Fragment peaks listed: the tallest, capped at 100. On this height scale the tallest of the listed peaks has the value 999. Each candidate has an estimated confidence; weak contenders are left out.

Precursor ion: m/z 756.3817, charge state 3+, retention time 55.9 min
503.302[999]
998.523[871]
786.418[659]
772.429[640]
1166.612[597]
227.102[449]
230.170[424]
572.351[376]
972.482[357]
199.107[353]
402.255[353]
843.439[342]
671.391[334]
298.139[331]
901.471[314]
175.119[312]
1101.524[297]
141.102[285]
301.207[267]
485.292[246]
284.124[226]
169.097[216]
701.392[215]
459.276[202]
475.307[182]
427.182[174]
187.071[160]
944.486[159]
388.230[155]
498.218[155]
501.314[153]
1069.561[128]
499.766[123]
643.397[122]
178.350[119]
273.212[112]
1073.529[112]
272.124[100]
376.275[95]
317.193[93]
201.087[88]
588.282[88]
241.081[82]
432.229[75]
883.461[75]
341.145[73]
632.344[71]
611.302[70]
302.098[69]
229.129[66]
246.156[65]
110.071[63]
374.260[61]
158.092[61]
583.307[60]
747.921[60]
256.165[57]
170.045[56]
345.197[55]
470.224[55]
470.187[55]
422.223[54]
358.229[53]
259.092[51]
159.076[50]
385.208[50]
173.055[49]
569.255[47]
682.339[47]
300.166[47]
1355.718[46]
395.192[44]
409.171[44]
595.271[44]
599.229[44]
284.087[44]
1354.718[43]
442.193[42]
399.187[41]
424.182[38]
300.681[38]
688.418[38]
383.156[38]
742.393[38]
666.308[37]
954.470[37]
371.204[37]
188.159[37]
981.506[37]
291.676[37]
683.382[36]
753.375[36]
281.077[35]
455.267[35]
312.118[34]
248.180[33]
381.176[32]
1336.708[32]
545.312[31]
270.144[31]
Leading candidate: (tmt)-ATTPADGEEPAPEAEALAAAR, probability 0.99
Mods: a TMT 6/10/11-plex tag on the N-terminus; Formula: C93[13C]4H156N25[15N]O36; Monoisotopic mass: 2266.1280 Da; Precursor mass error: -2.1 ppm; Explained intensity: 87%; Cleavages seen: 19 of 20; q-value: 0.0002; Protein match: EKC/KEOPS complex subunit TP53RK (TP53RK, Q96S44); Position in protein: 6-26; Taxon: Homo sapiens; Measured neutral mass: 2266.123 Da; Residues the ladder does not order: P4-A5
Explained peaks: b3 at 503.302, y10 at 998.523, b6 at 786.418, y8 at 772.429, y12 at 1166.612, EP internal at 227.102, intact tag at 230.170, y6 at 572.351, b8 at 972.482, TP internal at 199.107, b2 at 402.255, b7 at 843.439, b5 at 671.391, EPA internal at 298.139, y9 at 901.471, y1 at 175.119, b9 at 1101.524, PA-CO internal at 141.102, b1 at 301.207, b3-H2O at 485.292, PAD internal at 284.124, PA internal at 169.097, y7 at 701.392, a3 at 475.307, EEPA internal at 427.182, AD internal at 187.071, a8 at 944.486, y4 at 388.230, PEAEA internal at 498.218, y5 at 501.314, y11 at 1069.561, y10^2 at 499.766, a5 at 643.397, a1 at 273.212, a9 at 1073.529, AEA internal at 272.124, y3 at 317.193, EA internal at 201.087, EE-H2O internal at 241.081, y9-H2O at 883.461, PADG internal at 341.145, PEAEAL internal at 611.302, DGE internal at 302.098, y2-NH3 at 229.129, y2 at 246.156, a2 at 374.260, y1-NH3 at 158.092, ALA internal at 256.165, PADGE internal at 470.187, EE internal at 259.092, AD-CO internal at 159.076, AEAL internal at 385.208, DG internal at 173.055, y3-NH3 at 300.166, EPAP internal at 395.192, PAPEAE internal at 595.271, PADGEE internal at 599.229, DGE-H2O internal at 284.087, b8-H2O at 954.470, y4-NH3 at 371.204, y10-NH3 at 981.506, y7-H2O at 683.382, TPA internal at 270.144

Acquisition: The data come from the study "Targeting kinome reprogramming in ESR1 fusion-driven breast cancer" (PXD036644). The study's record names Homo sapiens and Mus musculus. The sample: material: patient-derived xenograft tumor; clinical group: ER-positive breast cancer; fraction: 04. Peptides were produced with trypsin as the protease. Acquisition details: instrument LTQ Orbitrap, fragmentation HCD.